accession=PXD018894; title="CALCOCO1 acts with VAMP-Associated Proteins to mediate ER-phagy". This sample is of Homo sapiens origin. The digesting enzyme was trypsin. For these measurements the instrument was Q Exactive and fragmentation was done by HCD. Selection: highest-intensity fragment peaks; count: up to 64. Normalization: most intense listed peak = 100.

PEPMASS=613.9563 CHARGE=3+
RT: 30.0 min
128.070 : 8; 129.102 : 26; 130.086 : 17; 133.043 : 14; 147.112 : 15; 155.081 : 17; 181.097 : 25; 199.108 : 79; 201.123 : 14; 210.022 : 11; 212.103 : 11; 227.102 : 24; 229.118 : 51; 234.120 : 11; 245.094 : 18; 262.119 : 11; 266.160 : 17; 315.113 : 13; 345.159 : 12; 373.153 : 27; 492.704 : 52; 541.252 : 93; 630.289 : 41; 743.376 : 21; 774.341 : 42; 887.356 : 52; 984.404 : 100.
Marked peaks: y1-H2O = 129.102 | y1-NH3 = 130.086 | imm. C(cam) = 133.043 | y1 = 147.112 | int(PG) = 155.081 | int(EP-CO) = 199.108 | int(EP) = 227.102 | int(PM[+15.9949]) = 245.094 | y2-H2O = 266.160 | int(PGC[+57.0215]) = 315.113 | int(PM[+15.9949]Q) = 373.153 | y8^2 = 492.704 | y4 = 541.252 | b6 = 630.289 | b7 = 743.376 | y7 = 887.356 | y8 = 984.404
Possible peptides:
#1 VPM[+15.9949]QTGILPGC[+57.0215]EPC[+57.0215]HK (90%)
Modified residues: oxidation on M3, carbamidomethylation on C11 and carbamidomethylation on C14
Formula: C77H126N22O24S3
Calculated mass: 1838.8477 Da
Explained intensity: 76%
Cleavages seen: 6 of 15
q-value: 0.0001
Taxon: Homo sapiens
Observed mass: 1838.847 Da